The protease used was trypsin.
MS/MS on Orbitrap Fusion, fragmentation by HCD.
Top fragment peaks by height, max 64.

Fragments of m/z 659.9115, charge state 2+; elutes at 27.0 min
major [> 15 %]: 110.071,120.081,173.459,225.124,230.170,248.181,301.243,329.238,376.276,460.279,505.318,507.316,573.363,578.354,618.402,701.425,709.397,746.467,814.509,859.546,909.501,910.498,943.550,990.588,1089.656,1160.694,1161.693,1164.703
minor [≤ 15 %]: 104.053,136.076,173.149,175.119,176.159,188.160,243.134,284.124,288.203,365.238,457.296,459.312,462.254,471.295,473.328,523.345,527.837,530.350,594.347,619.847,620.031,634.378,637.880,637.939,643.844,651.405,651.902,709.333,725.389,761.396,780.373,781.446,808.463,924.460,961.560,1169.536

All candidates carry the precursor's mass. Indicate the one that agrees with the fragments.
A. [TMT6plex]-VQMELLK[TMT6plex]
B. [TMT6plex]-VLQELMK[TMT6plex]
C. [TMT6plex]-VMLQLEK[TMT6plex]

C = [TMT6plex]-VMLQLEK[TMT6plex].

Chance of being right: 99%
Peak identities: M immonium at 104.053; tag ion at 230.170; a1+ at 301.243; b1+ at 329.238; y1+ at 376.276; b2+ at 460.279; y2+ at 505.318; b3+ at 573.363; y3+ at 618.402; precursor-NH3++ at 651.405; precursor-NH3++ isotope at 651.902; b4+ at 701.425; y4+ at 746.467; b5+ at 814.509; y5+ at 859.546; b6+ at 943.550; y6+ at 990.588